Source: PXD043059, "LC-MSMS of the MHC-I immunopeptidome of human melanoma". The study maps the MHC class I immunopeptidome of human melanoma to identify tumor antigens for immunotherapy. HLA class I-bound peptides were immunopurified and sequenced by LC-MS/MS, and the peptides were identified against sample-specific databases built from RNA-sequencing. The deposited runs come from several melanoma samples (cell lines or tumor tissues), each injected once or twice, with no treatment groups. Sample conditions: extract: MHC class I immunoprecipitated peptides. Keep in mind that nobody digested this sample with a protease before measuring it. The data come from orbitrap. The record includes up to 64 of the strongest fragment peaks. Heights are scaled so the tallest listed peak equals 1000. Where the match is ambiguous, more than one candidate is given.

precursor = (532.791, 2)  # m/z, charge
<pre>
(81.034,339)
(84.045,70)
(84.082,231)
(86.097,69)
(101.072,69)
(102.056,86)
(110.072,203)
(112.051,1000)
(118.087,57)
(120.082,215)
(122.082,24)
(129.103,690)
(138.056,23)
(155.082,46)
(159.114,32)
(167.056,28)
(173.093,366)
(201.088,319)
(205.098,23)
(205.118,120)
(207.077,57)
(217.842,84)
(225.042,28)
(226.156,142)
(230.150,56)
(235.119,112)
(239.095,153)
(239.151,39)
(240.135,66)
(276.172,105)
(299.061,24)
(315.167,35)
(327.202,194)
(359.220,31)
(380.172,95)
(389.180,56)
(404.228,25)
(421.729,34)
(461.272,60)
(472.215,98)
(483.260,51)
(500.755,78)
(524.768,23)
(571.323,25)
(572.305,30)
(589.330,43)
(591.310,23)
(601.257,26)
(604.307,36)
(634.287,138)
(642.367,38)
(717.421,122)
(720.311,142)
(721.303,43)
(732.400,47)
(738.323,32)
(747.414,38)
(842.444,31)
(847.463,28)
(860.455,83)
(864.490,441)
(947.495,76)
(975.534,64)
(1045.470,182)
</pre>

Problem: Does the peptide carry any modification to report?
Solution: No, there is none to report.

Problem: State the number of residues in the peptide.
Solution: Peptide length = 9 residues.

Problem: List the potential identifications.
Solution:
#1 AEFKQKQSV, probability 99%

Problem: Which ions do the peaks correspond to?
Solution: y_7 (864.490) | a_2 (173.093) | b_2 (201.088) | Imm-K-NH3 (84.082) | Imm-F (120.082) | y_6 (717.421) | y_2 (205.118) | Imm-E (102.056) | b_7 (860.455) | b_8 (947.495) | Imm-E-H2O (84.045) | Imm-Q (101.072) | y_8-H2O (975.534) | y_4 (461.272) | y_1 (118.087) | b_6 (732.400) | y_5 (589.330) | b_5 (604.307) | y_3-H2O (315.167) | b_7-H2O^2 (421.729) | b_7-H2O (842.444) | y_6^2 (359.220) | y_5-NH3 (572.305) | y_7-NH3 (847.463) | y_5-H2O (571.323) | int. FKQ (404.228)

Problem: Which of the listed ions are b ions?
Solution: b2, b5, b6, b7 and b8.

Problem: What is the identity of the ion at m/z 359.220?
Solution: Identity of m/z 359.220: y_6^2 - the last 6 residues (KQKQSV), charge 2+.

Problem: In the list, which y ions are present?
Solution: y1, y2, y4, y5, y6 and y7.